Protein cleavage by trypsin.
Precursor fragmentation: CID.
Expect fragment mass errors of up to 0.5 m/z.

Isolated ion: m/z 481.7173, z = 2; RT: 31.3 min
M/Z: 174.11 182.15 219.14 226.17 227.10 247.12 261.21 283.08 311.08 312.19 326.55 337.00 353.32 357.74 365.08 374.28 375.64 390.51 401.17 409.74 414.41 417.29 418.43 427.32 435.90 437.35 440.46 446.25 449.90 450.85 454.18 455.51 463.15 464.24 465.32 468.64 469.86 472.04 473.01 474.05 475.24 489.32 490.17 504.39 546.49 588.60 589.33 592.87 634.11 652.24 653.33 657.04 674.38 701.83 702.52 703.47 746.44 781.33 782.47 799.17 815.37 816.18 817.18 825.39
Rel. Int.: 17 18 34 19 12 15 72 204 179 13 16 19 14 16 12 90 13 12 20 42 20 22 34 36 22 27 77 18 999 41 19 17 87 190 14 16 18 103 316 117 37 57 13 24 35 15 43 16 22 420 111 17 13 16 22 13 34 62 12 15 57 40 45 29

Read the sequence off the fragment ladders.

Precursor neutral mass is 961.420 Da (m/z 481.7173, charge state 2+).

The y series is read from the C-terminus and starts from water plus a proton (19.018):
y2 261.21: +242.19 = a mass that would fit E + L/I, or K/Q + N
y3 374.28: +113.07 = L/I
y4 489.32: +115.04 = D
y5 652.24: +162.92 = Y
y6 815.37: +163.13 = Y
Last y ion to MH+: 147.06 = a mass that would fit F, or M(+15.99)

The b series goes from the N-terminus, and its starting value is a proton (1.007):
b2 311.08: +310.07 = a mass that would fit F + Y, or M(+15.99) + Y
b4 589.33: +278.25 = a mass that would fit D + Y, or F + M, or M + M(+15.99)
MH+ - H2O - last b ion: 355.09 = a stretch that the mass alone does not identify

Result: [147.06 Da]YYDL[242.19 Da], incomplete where a mass is shown. Read L as L or I.

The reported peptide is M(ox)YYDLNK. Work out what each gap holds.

147.06: M(ox), 147.035 by calculation
242.19: NK, 242.138 by calculation
The whole peptide comes to 961.422 Da, against 961.420 measured.

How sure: firm
Fragment annotation: y5 (652.24) | precursor-H2O 2+ (473.01) | a2 (283.08) | b2 (311.08) | y5 isotope (653.33) | y3 (374.28) | y2 (261.21) | y6 (815.37) | y4 (489.32) | b4 (589.33) | y4 isotope (490.17)